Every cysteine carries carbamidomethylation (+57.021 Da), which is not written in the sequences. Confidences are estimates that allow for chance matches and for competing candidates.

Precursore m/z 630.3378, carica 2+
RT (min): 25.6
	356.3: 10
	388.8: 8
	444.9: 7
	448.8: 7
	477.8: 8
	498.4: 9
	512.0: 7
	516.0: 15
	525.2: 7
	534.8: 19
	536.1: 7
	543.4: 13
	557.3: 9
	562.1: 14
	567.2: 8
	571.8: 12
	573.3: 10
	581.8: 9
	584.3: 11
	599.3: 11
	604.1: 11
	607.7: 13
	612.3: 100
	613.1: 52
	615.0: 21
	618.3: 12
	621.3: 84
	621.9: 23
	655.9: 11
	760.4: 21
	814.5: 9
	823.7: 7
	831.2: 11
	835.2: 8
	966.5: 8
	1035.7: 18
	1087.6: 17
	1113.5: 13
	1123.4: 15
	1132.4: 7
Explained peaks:
* 536.1 = y4
* 1035.7 = y8
* 562.1 = y9²⁺ +S
* 966.5 = b8
* 1113.5 = b9 +F
* 557.3 = b9²⁺
* 444.9 = y7-H2O²⁺
* 621.3 = prec-H2O²⁺
Peptide matches: {"HSEEKLELFK": "very strong, 98%"}
PTMs: none | Monoisotopic mass: 1258.6558 Da | Precursor error: +4.2 ppm | Share of listed intensity explained: 24% | Protein's organism: Trypanosoma brucei

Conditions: The sample comes from Trypanosoma brucei. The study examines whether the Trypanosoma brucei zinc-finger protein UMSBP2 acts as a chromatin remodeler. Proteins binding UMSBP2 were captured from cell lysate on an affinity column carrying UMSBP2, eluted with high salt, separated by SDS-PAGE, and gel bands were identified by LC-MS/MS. Cell lysate passed over TbUMSBP2 affinity column; high-salt eluates separated by SDS-PAGE, bands excised and trypsin-digested; peptides analysed by LC-MS/MS on LTQ Orbitrap. Recorded for this sample: material: cell lysate; treatment: affinity pull-down with TbUMSBP2 bait; extract: high-salt eluate, SDS-PAGE gel band, tryptic digest. Digest: trypsin. Mass spectrometer: LTQ Orbitrap. Fragmentation method: CID. The fragment scans are low resolution (about ±0.5 m/z).